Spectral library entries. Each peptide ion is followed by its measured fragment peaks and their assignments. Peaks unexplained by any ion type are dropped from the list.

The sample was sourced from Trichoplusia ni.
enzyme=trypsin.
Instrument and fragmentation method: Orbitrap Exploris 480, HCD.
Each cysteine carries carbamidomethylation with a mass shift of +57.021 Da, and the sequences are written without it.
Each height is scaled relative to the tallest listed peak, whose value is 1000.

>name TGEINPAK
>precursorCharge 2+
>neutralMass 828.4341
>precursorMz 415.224
"m/z","Abund","label"
"129.10","267","y1-H2O"
"130.09","153","y1-NH3"
"131.08","438","a2"
"141.07","95","b2-H2O"
"141.10","22","int(PA-CO)"
"147.11","251","y1"
"159.08","621","b2"
"169.10","63","int(PA)"
"187.07","140","int(GE)"
"200.14","28","y2-H2O"
"212.10","64","int(NP)"
"218.15","102","y2"
"228.13","89","int(IN)"
"260.12","32","a3"
"270.11","56","b3-H2O"
"283.14","43","int(NPA)"
"288.12","177","b3"
"297.19","61","y3-H2O"
"300.16","37","int(GEI)"
"315.20","1000","y3"
"339.17","48","int(EIN-H2O)"
"357.18","24","int(EIN)"
"396.22","32","int(INPA)"
"411.24","50","y4-H2O"
"412.22","99","y4-NH3"
"429.25","323","y4"
"497.24","31","b5-H2O"
"515.25","45","b5"
"542.33","368","y5"
"653.36","109","y6-H2O"
"671.37","380","y6"
"710.38","57","y7-H2O"
"728.39","810","y7"
//
Reliability: very strong, 99%